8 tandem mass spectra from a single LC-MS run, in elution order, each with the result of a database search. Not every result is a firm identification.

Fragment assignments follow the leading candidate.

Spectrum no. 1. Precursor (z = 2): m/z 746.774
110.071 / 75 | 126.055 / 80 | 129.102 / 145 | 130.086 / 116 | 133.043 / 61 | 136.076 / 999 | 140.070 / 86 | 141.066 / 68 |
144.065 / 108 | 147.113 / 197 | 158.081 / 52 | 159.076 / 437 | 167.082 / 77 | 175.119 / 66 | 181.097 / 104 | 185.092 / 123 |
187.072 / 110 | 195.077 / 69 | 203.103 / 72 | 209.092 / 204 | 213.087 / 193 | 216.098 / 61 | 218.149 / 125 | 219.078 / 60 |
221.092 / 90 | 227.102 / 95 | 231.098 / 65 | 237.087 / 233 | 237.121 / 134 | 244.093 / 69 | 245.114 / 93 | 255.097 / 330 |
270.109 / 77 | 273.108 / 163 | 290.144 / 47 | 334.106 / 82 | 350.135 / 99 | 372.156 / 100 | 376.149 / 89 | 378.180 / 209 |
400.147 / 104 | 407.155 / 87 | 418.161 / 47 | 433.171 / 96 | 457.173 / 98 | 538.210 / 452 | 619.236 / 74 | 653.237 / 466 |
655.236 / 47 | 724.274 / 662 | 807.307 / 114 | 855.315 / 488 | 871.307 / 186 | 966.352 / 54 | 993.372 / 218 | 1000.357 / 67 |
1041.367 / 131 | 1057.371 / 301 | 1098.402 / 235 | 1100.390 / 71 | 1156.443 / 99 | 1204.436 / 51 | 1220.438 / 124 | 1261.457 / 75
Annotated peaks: 147.113: y1 +K | 218.149: y2 +A | 378.180: y3 +C[Carbamidomethyl] | 538.210: y4 +C[Carbamidomethyl] | 653.237: y5 +D | 724.274: y6 +A | 871.307: y7 +M[Oxidation] | 1000.357: y8 +E | 1057.371: y9 +G | 1220.438: y10 +Y | 273.108: b2 +[Acetyl]-ET | 129.102: y1-H2O | 130.086: y1-NH3 | 807.307: y7-CH4SO | 993.372: y9-CH4SO | 1156.443: y10-CH4SO | 255.097: b2-H2O | 418.161: b3-H2O | 144.065: a1 | 245.114: a2 | 159.076: GE-CO internal | 187.072: GE internal | 219.078: M[Oxidation]A internal | 221.092: YG internal | 334.106: GEM[Oxidation] internal | 350.135: YGE internal | 133.043: C(cam) immonium | 136.076: Y immonium
Best match: [Acetyl]-ETYGEM[Oxidation]ADC[Carbamidomethyl]C[Carbamidomethyl]AK, 85% or something unlisted, 15%
Intensity explained: 62% | Backbone bonds with an ion: 10 of 11 | From protein: Albumin (ALB, P02768) | Residues: 106-117 | Measured neutral mass: 1491.533 Da | Residues the ladder does not order: E1-T2

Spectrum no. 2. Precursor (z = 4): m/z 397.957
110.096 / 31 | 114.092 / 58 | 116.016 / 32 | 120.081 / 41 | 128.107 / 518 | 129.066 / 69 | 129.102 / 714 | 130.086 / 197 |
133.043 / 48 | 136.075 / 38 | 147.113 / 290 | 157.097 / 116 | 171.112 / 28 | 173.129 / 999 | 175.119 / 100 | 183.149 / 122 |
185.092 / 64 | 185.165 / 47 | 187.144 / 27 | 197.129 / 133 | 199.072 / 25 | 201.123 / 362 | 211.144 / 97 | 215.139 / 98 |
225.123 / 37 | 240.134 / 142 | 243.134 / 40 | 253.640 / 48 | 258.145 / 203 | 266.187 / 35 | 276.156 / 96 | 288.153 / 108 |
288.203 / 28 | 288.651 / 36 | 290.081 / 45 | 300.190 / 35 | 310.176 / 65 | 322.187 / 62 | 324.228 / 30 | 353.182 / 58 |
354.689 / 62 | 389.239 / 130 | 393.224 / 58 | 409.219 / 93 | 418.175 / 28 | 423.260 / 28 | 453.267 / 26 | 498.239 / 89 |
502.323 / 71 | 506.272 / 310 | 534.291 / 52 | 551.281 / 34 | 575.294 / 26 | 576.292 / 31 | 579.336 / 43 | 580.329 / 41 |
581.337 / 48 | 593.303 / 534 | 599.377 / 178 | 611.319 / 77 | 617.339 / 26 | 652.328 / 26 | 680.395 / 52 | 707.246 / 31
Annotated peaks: 147.113: y1 +K | 276.156: y2 +E | 389.239: y3 +L | 502.323: y4 +L | 599.377: y5 +P | 300.190: y5^2 | 129.102: y1-H2O | 130.086: y1-NH3 | 258.145: y2-H2O | 266.187: b2-H2O | 128.107: a1 | 324.228: PLL internal | 418.175: KEC[Carbamidomethyl] internal | 453.267: PLLE internal | 133.043: C(cam) immonium
Best match: [Acetyl]-LKEC[Carbamidomethyl]C[Carbamidomethyl]EKPLLEK, 35% or something unlisted, 65%
Measured neutral mass: 1587.799 Da

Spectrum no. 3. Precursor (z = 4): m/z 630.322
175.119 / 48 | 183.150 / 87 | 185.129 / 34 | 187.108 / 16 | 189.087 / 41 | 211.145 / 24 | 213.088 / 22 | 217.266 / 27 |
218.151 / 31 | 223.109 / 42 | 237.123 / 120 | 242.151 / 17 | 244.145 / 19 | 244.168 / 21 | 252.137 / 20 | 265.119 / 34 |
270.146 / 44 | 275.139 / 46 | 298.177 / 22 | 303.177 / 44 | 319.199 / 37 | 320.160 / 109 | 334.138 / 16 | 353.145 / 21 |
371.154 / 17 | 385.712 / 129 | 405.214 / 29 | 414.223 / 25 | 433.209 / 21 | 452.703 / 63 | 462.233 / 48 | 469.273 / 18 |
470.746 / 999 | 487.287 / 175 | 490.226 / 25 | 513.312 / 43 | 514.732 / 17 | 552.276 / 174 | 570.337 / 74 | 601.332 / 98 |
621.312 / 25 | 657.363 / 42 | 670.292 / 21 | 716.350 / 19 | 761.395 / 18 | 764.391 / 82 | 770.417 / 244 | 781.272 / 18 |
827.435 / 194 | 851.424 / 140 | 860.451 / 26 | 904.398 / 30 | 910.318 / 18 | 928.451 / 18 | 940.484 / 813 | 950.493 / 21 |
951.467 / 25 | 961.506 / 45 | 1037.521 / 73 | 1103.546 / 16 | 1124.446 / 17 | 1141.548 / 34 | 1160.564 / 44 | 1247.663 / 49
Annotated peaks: 218.151: y2 +AK | 319.199: y3 +T | 487.287: y5 +PA | 244.145: y5^2 | 601.332: y6 +N | 764.391: y7 +Y | 851.424: y8 +S | 950.493: y9 +V | 1037.521: y10 +S | 1247.663: y12 +PI | 189.087: b2 +TS | 187.108: y4-NH3^2 | 469.273: y5-H2O
Best match: TSETK[Carbamyl]HDTSLKPISVSYNPATAK, 40% or TSETKHDTSLK[Carbamyl]PISVSYNPATAK, 30% or [Carbamyl]-TSETKHDTSLKPISVSYNPATAK, 10% or something unlisted, 20%
Measured neutral mass: 2517.259 Da

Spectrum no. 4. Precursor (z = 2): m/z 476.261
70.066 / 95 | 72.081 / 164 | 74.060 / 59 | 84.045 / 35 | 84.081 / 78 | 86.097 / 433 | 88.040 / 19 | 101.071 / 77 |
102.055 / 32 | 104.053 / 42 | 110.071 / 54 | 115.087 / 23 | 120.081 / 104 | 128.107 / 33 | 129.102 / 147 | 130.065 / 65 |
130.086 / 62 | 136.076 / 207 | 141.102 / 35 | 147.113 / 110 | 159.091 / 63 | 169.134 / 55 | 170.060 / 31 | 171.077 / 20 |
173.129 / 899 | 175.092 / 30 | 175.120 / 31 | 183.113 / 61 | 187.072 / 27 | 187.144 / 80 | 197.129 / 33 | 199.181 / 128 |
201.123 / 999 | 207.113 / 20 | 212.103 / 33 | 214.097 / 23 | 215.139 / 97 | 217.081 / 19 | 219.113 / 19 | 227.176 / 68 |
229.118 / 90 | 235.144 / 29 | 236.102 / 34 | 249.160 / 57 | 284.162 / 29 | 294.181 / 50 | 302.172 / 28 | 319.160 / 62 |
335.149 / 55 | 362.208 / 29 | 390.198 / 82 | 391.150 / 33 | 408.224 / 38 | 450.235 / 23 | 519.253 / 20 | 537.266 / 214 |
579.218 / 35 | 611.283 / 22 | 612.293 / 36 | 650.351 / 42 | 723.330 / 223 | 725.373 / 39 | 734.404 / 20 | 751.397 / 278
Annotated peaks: 147.113: y1 +K | 450.235: y3 +W[Oxidation]T | 537.266: y4 +S | 650.351: y5 +I | 751.397: y6 +T | 201.123: b2 +SL | 302.172: b3 +T | 129.102: y1-H2O | 130.086: y1-NH3 | 519.253: y4-H2O | 183.113: b2-H2O | 284.162: b3-H2O | 173.129: a2 | 187.144: LT-CO internal | 197.129: LT-H2O internal | 215.139: LT internal | 74.060: T immonium | 84.081: K-NH3 immonium | 86.097: L/I immonium | 159.091: W immonium
Best match: SLTISW[Oxidation]TK, 50% or STLISW[Oxidation]TK, 20% or something unlisted, 30%
Measured neutral mass: 950.507 Da

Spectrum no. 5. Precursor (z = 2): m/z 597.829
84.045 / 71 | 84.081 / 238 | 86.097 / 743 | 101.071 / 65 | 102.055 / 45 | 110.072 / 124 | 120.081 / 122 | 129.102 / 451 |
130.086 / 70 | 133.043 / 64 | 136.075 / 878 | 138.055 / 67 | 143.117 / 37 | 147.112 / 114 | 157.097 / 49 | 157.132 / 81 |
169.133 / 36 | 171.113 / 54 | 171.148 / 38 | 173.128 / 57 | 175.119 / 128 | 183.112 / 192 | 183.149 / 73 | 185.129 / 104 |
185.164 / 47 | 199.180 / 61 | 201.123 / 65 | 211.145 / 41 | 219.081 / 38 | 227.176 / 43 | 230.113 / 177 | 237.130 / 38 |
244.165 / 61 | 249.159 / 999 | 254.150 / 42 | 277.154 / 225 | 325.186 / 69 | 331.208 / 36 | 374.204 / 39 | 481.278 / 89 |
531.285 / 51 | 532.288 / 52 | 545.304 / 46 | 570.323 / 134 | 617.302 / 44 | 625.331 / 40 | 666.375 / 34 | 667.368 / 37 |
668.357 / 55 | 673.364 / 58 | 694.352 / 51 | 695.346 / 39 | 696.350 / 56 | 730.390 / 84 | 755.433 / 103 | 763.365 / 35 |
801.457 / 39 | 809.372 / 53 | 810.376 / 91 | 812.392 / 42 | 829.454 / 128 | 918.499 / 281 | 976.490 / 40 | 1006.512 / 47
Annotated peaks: 374.204: y4 | 570.323: y6 +PV | 755.433: y8 +GK | 918.499: y9 +Y | 277.154: b2 +YI | 625.331: b5 +YGK | 171.113: y2-H2O | 249.159: a2 | 129.102: GV-CO internal | 157.097: GV internal | 325.186: PVQ internal | 481.278: PVQGV internal | 84.045: Q-NH3 immonium | 84.081: K-NH3 immonium | 86.097: L/I immonium | 101.071: Q immonium | 136.075: Y immonium
Best match: YIYGKPVQGVA, 30% or something unlisted, 70%
Measured neutral mass: 1193.643 Da

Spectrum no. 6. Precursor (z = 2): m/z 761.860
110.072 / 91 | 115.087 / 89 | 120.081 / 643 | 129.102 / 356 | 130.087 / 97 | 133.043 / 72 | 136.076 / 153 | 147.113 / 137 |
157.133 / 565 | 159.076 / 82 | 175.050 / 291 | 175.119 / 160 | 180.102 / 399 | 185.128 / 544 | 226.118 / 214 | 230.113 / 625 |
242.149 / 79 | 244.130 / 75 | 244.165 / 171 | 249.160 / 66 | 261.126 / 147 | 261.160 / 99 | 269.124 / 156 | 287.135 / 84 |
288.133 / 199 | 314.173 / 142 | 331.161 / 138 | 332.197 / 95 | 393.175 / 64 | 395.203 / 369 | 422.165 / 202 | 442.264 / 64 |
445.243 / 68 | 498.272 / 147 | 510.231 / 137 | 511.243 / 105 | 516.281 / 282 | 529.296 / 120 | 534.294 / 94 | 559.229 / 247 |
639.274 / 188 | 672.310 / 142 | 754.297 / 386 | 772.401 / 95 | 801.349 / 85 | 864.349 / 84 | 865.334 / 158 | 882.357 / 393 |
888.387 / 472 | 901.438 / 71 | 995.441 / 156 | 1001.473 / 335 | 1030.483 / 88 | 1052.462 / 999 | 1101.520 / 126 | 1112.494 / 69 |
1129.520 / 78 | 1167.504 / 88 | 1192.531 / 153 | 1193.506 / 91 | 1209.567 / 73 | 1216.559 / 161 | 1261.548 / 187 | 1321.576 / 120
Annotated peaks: 175.119: y1 +R | 395.203: y3 +GY | 510.231: y4 +D | 639.274: y5 +E | 754.297: y6 +D | 882.357: y7 +Q | 995.441: y8 +L | 1052.462: y9 +G | 185.128: b2 +AL | 314.173: b3 +E | 864.349: y7-H2O | 865.334: y7-NH3 | 1192.531: y10-NH3 | 1321.576: y11-NH3 | 157.133: a2 | 136.076: Y immonium
Best match: ALER[Deamidated]GLQDEDGYR, 90%
Intensity explained: 37% | Backbone bonds with an ion: 10 of 12 | Measured neutral mass: 1521.705 Da | Residues the ladder does not order: A1-L2, G11-Y12

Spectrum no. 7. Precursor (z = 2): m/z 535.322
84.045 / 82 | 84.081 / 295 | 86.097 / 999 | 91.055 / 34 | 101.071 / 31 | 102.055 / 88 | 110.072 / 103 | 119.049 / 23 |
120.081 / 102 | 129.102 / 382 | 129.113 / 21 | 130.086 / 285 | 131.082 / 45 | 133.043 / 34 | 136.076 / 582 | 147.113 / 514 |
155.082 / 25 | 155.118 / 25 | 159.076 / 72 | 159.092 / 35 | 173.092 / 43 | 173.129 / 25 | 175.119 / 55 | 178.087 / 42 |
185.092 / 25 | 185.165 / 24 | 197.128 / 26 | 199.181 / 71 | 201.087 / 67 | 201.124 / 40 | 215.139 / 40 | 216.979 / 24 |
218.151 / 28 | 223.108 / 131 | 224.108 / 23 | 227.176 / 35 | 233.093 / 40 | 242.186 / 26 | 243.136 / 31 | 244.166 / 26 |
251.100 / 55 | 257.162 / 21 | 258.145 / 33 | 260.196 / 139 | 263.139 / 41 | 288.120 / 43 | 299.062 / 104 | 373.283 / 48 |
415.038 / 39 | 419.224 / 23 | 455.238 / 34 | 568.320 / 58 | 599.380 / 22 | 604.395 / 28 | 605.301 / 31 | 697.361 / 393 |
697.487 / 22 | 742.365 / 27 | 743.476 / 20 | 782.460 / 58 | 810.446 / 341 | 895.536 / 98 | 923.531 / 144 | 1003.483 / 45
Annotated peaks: 147.113: y1 +K | 260.196: y2 +I | 373.283: y3 +L | 743.476: y7 | 455.238: b4 | 568.320: b5 +L | 697.361: b6 +E | 810.446: b7 +L | 923.531: b8 +I | 129.102: y1-H2O | 130.086: y1-NH3 | 242.186: y2-H2O | 895.536: a8 | 199.181: LI-CO internal | 215.139: LE-CO internal | 227.176: LI internal | 243.136: LE internal | 84.045: E-H2O immonium | 84.081: K-NH3 immonium | 86.097: L/I immonium | 101.071: Q immonium | 102.055: E immonium | 129.113: R immonium
Best match: [Acetyl]-RQGALELIK, 55% or something unlisted, 45%
Measured neutral mass: 1068.629 Da

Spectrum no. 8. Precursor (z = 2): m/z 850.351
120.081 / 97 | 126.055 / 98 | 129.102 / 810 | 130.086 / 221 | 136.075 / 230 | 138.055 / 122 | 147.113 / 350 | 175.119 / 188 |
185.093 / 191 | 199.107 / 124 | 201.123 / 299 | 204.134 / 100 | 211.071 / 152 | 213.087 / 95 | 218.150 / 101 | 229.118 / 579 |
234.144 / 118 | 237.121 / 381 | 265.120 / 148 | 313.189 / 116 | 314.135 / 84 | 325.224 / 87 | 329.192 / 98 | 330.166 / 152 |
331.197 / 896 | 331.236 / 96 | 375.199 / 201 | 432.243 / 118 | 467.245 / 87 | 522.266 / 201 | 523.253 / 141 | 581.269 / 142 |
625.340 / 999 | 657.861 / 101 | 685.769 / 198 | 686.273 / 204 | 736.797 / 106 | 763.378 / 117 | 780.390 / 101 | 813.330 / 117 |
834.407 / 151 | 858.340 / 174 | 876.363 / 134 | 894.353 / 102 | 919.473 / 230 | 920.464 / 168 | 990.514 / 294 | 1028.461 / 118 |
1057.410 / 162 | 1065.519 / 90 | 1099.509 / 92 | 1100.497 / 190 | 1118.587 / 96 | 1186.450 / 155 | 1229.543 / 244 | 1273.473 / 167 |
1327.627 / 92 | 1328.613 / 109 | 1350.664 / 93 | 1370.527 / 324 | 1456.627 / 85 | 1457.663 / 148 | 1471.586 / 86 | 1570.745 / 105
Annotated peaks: 147.113: y1 +K | 204.134: y2 +G | 375.199: y4 +GN | 522.266: y5 +F | 813.330: y7 +C[Carbamidomethyl]M | 1057.410: y9 +ED | 1186.450: y10 +E | 1273.473: y11 +S | 1370.527: y12 +P | 685.769: y12^2 | 1471.586: y13 +T | 229.118: b2 +VE | 330.166: b3 +T | 129.102: y1-H2O | 130.086: y1-NH3 | 201.123: a2 | 314.135: PSE internal | 120.081: F immonium | 686.273: y12^2+i
Best match: VETPSEEDC[Carbamidomethyl]MFGNGK, 99%
Intensity explained: 36% | Backbone bonds with an ion: 10 of 14 | From protein: Plasminogen (PLG, P00747) | Residues: 473-487 | Measured neutral mass: 1698.687 Da | Residues the ladder does not order: V1-E2, E7-D8, C9-M10, G12-N13

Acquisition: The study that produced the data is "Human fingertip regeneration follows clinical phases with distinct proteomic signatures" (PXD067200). Sample source (organism): Homo sapiens. The sample: material: wound fluid; clinical group: fingertip amputation wound; treatment: silicone finger cap. Proteolysis: trypsin. MS instrument: Q Exactive HF.